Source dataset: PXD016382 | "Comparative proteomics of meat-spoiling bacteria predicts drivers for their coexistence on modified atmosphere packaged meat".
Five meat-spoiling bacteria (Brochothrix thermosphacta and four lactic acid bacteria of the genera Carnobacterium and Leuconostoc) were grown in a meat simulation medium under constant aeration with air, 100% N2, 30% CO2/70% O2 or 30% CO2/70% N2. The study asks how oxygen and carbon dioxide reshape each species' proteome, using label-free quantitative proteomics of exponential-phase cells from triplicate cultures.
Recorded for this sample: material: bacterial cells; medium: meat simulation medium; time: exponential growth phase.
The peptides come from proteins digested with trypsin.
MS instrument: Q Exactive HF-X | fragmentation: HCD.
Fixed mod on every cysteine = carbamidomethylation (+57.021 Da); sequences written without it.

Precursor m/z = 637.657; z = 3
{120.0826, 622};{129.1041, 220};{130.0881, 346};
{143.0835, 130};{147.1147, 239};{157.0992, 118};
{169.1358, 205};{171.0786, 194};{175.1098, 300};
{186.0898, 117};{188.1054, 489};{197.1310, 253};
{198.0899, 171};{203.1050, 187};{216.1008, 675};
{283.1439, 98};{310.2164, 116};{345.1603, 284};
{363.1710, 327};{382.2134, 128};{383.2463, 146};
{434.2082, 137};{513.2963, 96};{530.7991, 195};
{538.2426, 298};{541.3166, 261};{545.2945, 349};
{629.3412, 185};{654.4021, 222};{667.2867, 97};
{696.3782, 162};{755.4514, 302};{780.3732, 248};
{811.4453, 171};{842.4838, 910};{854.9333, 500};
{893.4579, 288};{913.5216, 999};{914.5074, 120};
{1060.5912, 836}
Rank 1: TTGMEHDLSKGPYYAIK, 85%
Calculated mass: 1909.9244 Da; Backbone bonds with an ion: 4 of 16; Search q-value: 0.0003; Neutral mass: 1909.949 Da
Marked peaks:
- 147.11: y1
- 811.45: y7
- 696.38: y12(2+)
- 854.93: y15(2+)
- 203.11: b2
- 129.10: y1-H2O
- 130.09: y1-NH3
- 175.11: a2
Looks chimeric with: NTFASTLSAHVK (2+), giving b2 216.10, b3 363.17, y3 383.25, b4 434.21, y5 541.32, y6 654.40, y7 755.45, y8 842.48, y9 913.52, y10 1060.59